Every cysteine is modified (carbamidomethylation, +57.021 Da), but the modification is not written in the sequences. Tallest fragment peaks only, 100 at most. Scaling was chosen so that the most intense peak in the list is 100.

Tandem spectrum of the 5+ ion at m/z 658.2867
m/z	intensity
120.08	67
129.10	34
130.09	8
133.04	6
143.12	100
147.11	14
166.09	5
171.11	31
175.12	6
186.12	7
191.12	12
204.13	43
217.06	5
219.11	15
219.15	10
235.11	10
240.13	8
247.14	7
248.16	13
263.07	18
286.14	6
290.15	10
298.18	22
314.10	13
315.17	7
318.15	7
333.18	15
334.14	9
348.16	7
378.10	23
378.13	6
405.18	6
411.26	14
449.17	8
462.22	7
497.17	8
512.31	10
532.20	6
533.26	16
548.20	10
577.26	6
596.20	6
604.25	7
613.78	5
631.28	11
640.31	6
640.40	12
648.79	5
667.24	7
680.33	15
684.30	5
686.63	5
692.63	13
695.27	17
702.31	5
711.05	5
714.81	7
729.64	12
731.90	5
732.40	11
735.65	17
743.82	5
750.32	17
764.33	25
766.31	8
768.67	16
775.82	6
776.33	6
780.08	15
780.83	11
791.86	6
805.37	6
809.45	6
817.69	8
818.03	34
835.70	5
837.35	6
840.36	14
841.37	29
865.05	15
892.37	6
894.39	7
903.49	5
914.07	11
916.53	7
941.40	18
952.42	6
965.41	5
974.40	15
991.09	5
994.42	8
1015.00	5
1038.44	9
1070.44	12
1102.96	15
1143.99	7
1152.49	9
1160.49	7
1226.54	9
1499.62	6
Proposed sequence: AVM[+15.9949]DDFAAFVEKCCKADDKETCFAEEGK [0.99]
Mods: oxidation on M3
Formula: C138H211N35O50S4
Precursor error: +1.3 ppm
Explained intensity: 67%
Backbone bonds with an ion: 23 of 27
Protein: Albumin (ALB, P02768)
Residues: 570-597
Precursor neutral mass: 3286.397 Da
What each peak is:
- y1, 147.11
- y2, 204.13
- y3, 333.18
- y4, 462.22
- y5, 533.26
- y6, 680.33
- y7, 840.36
- y8, 941.40
- y9, 1070.44
- y12^2, 714.81
- y13, 1499.62
- y13^2, 750.32
- y15^2, 894.39
- y16^2, 974.40
- y17^2, 1038.44
- y17^3, 692.63
- y18^2, 1102.96
- y18^3, 735.65
- y19^2, 1152.49
- y19^3, 768.67
- y20^3, 817.69
- y21^3, 841.37
- y22^3, 865.05
- y23^3, 914.07
- y24^3, 952.42
- b2, 171.11
- b3, 318.15
- b5, 548.20
- b6, 695.27
- b7, 766.31
- b8, 837.35
- y1-H2O, 129.10
- y1-NH3, 130.09
- y2-H2O, 186.12
- y3-H2O, 315.17
- y14-H2O^2, 805.37
- y19-NH3^2, 1143.99
- b7-CH4SO, 702.31
- a2, 143.12
- a3, 290.15
- internal-FA-CO, 191.12
- internal-FA, 219.11
- internal-FV-CO, 219.15
- internal-FV, 247.14
- internal-M[+15.9949]D, 263.07
- internal-DFA, 334.14
- internal-FAE, 348.16
- internal-M[+15.9949]DD, 378.10
- internal-DDF, 378.13
- internal-DFAA, 405.18
- internal-KCC, 449.17
- internal-KCCK, 577.26
- imm(F), 120.08
- imm(C(cam)), 133.04

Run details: The biological material was derived from Homo sapiens. Experimental condition: clinical group: histologically normal; time: fetal; material: gut; extract: basic reversed-phase peptide fractionation; method: basic reversed-phase fractionation, LTQ Orbitrap Elite; fraction: 22. The digest was prepared with trypsin. Note that fragmentation was by HCD.